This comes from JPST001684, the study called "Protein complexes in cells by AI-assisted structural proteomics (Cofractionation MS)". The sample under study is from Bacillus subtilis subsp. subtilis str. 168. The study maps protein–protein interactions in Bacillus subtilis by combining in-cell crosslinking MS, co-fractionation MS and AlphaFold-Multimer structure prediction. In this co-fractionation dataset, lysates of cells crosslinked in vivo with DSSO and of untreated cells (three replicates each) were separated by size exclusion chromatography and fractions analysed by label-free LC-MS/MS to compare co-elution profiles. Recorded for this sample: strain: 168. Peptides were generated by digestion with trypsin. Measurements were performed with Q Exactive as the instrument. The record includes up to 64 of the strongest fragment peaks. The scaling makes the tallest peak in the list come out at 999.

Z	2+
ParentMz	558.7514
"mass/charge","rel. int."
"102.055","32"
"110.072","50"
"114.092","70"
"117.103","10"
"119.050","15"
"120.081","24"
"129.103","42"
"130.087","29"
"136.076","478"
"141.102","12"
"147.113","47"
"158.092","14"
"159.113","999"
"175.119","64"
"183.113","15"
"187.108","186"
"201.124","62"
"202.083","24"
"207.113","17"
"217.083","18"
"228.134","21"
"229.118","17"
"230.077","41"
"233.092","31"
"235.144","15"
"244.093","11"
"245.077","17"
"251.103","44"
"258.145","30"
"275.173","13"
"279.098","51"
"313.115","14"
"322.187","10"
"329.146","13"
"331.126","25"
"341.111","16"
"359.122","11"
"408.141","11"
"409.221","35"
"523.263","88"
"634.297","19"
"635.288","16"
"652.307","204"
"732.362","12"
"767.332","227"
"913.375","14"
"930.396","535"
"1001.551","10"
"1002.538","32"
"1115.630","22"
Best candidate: SVYDENSFR - high
Modifications: none | Formula: C48H69N13O18 | Intensity explained: 83% | Backbone bonds with an ion: 7 of 8 | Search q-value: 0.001 | Protein match: GMP synthase [glutamine-hydrolyzing] (guaA, P29727) | Position in protein: 61-69 | Taxon: Bacillus subtilis | Measured neutral mass: 1115.488 Da | Peptide ends: one end was not made by the enzyme | Stretches of unproven order: S1-V2
Peak identities: 159.113: a2 | 930.396: y7 | 136.076: imm(Y) | 767.332: y6 | 652.307: y5 | 187.108: b2 | 523.263: y4 | 175.119: y1 | 279.098: internal-YD | 251.103: internal-YD-CO | 409.221: y3 | 102.055: imm(E) | 331.126: internal-ENS | 202.083: internal-NS | 120.081: imm(F) | 634.297: y5-H2O | 217.083: internal-DE-CO | 245.077: internal-DE | 341.111: internal-DEN-H2O | 158.092: y1-NH3 | 313.115: internal-ENS-H2O | 913.375: y7-NH3 | 244.093: internal-EN | 359.122: internal-DEN | 408.141: internal-YDE | 322.187: y2